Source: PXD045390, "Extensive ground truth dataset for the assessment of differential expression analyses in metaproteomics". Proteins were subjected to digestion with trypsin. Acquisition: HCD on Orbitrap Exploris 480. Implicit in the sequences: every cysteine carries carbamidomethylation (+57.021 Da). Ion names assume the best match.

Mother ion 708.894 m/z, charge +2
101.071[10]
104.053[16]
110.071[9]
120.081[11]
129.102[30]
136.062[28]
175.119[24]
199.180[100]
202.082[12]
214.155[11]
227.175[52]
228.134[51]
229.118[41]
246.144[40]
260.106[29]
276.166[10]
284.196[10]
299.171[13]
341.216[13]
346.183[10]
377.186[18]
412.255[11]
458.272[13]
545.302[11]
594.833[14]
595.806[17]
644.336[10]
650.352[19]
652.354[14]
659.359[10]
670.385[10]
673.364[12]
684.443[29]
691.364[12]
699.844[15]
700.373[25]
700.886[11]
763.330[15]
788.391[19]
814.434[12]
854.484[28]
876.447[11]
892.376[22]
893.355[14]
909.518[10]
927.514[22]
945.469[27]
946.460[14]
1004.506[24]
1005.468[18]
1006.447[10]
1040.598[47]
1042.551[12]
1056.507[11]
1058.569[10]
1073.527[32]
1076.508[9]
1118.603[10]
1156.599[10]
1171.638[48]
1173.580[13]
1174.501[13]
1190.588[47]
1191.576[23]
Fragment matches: 101.071 immonium Q | 104.053 immonium M | 199.180 a2 | 227.175 b2 | 228.134 y2-18 | 229.118 y2-17 | 246.144 y2 | 260.106 int MQ | 284.196 b3 | 377.186 y3 | 595.806 y10^2 | 650.352 b11^2 | 652.354 y11^2 | 700.373 parent-17^2 | 876.447 y7 | 927.514 b8 | 1040.598 b9 | 1171.638 b10 | 1173.580 y10-17
Best hit: LLGEKEKEIMQV
Assignment confidence: 0.99
PTMs: none | Monoisotopic mass: 1415.7694 Da | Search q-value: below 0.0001 | Stretches of unproven order: E4-K5, E6-E8